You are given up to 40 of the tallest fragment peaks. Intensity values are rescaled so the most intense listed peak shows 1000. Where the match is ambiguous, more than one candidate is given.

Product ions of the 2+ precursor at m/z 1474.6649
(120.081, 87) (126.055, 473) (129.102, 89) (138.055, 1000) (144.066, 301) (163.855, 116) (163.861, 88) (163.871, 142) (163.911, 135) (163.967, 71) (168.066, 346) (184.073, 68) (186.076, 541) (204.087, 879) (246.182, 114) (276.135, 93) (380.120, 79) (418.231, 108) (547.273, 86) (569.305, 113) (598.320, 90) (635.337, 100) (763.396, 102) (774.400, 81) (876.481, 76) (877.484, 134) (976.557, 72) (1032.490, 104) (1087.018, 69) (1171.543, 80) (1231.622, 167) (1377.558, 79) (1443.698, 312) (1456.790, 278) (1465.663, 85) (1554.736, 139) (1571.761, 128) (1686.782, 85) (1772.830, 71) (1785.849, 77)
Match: FQDSEAQGNADVDQPDAKEENLEGDVK
Reliability: fairly high
Other contenders: -
Modified residues: none; Elemental formula: C121H186N34O52; Calculated monoisotopic mass: 2947.2955 Da; Precursor error: +6.7 ppm; Matched intensity: 26%; Bond coverage: 12 of 26; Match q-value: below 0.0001; Observed mass: 2947.315 Da; Order not fixed by the main ion series: F1-Q2, D3-E5, A6-D11, P15-D16, A17-K18, N21-L22, G24-D25, V26-K27
Peak annotations: 120.081 imm F, 129.102 y1-H2O, 246.182 y2, 276.135 b2, 418.231 y4, 547.273 y5, 774.400 y7, 1032.490 y9, 1171.543 y22(2+), 1231.622 y11, 1377.558 b13, 1443.698 y13, 1465.663 precursor-H2O(2+), 1554.736 y14-NH3, 1571.761 y14, 1686.782 y15, 1785.849 y16

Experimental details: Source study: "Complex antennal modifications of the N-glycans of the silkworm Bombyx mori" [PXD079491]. This one is from Bombyx mori. Sample conditions: extract: HILIC glycopeptide enrichment, trypsin in-solution digest. The sample was digested using trypsin. Precursors were fragmented using HCD; instrument: Q Exactive HF.